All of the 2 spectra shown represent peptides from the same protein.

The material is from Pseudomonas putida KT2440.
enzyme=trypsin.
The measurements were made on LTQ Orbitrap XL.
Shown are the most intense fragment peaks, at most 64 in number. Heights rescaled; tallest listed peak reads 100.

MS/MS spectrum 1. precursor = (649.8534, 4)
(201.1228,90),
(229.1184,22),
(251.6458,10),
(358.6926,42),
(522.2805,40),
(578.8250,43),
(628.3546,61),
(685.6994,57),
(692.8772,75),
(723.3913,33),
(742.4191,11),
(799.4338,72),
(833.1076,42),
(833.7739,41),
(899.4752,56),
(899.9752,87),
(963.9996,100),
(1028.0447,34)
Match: VTDILKEGQEVEVLVLDVDNRGR
P(correct): 0.99
Could also be: none in contention
Fragment matches:
(201.1228,90) b(2),
(229.1184,22) internal-DI,
(251.6458,10) y(4)^2,
(358.6926,42) y(6)^2,
(522.2805,40) y(9)^2,
(578.8250,43) y(10)^2,
(628.3546,61) y(11)^2,
(685.6994,57) y(18)^3,
(692.8772,75) y(12)^2,
(723.3913,33) y(19)^3,
(742.4191,11) y(13)^2,
(799.4338,72) y(21)^3,
(833.1076,42) y(22)^3,
(833.7739,41) ?,
(899.4752,56) y(16)^2,
(899.9752,87) y(16)^2 iso1,
(963.9996,100) y(17)^2,
(1028.0447,34) y(18)^2

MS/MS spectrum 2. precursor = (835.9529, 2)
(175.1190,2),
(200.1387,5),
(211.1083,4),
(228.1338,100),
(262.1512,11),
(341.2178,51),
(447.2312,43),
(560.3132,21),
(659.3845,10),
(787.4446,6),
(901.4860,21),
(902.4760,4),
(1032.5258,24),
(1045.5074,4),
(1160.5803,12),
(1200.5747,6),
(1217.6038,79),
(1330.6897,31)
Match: LNILGQMNQVIGQSR
P(correct): 0.99
Could also be: none in contention
Fragment matches:
(175.1190,2) y(1),
(200.1387,5) a(2),
(211.1083,4) b(2)-NH3,
(228.1338,100) b(2),
(262.1512,11) y(2),
(341.2178,51) b(3),
(447.2312,43) y(4),
(560.3132,21) y(5),
(659.3845,10) y(6),
(787.4446,6) y(7),
(901.4860,21) y(8),
(902.4760,4) ?,
(1032.5258,24) y(9),
(1045.5074,4) ?,
(1160.5803,12) y(10),
(1200.5747,6) y(11)-NH3,
(1217.6038,79) y(11),
(1330.6897,31) y(12)

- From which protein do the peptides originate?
  Polyribonucleotide nucleotidyltransferase (pnp, Q88DW0).

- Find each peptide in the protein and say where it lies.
  LNILGQMNQVIGQSR (532-546), VTDILKEGQEVEVLVLDVDNRGR (663-685).

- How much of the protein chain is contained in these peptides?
  They cover 38 of 701 residues (5%).